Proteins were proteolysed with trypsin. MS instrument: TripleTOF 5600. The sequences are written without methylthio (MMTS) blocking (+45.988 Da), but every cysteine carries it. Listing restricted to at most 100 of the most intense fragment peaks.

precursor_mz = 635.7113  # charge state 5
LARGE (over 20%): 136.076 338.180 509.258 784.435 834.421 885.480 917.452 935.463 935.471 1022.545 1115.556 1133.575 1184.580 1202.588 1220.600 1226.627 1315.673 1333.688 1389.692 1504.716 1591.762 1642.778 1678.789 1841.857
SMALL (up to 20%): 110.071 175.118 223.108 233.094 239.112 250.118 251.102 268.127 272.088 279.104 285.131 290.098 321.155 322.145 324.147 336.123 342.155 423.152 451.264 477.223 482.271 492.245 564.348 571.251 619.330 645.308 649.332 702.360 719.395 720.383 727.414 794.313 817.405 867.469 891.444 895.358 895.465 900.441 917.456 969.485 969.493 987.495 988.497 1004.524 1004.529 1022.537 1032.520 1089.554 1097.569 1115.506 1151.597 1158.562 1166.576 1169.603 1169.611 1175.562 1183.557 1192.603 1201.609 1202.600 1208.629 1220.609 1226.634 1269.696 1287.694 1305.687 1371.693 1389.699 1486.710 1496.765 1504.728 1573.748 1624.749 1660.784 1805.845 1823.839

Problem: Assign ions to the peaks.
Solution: 110.071 = Imm-H, 136.076 = Imm-Y, 175.118 = y1, 223.108 = int. YS-CO, 233.094 = int. YS-H2O, 239.112 = int. TH, 251.102 = int. YS, 272.088 = int. SSD-H2O, 290.098 = int. SSD, 321.155 = y2-NH3, 338.180 = y2, 342.155 = int. GFH, 423.152 = int. SDYG, 451.264 = y3, 482.271 = int. RPLD, 509.258 = b4, 564.348 = y4, 702.360 = b6-NH3, 719.395 = b6, 727.414 = y5, 784.435 = y6, 817.405 = b7-NH3, 834.421 = b7, 867.469 = y7-H2O, 885.480 = y7, 917.456 = b8-H2O, 935.471 = b8, 1004.529 = y8-H2O, 1022.545 = y8, 1032.520 = b9, 1115.556 = b10-H2O, 1133.575 = b10, 1151.597 = y9-H2O, 1169.611 = y9, 1192.603 = a11, 1202.588 = b11-H2O, 1208.629 = y10-H2O, 1220.600 = b11, 1226.634 = y10, 1305.687 = a12, 1315.673 = b12-H2O, 1333.688 = b12, 1371.693 = y11-H2O, 1389.692 = y11, 1486.710 = y12-H2O, 1496.765 = b13, 1504.728 = y12, 1573.748 = y13-H2O, 1591.762 = y13, 1660.784 = y14-H2O, 1678.789 = y14, 1823.839 = y15-H2O, 1841.857 = y15

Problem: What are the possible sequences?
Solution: NTHRPLDTPTSLYSSDYGFHTGYLIYR
Confidence in the match: high, 99%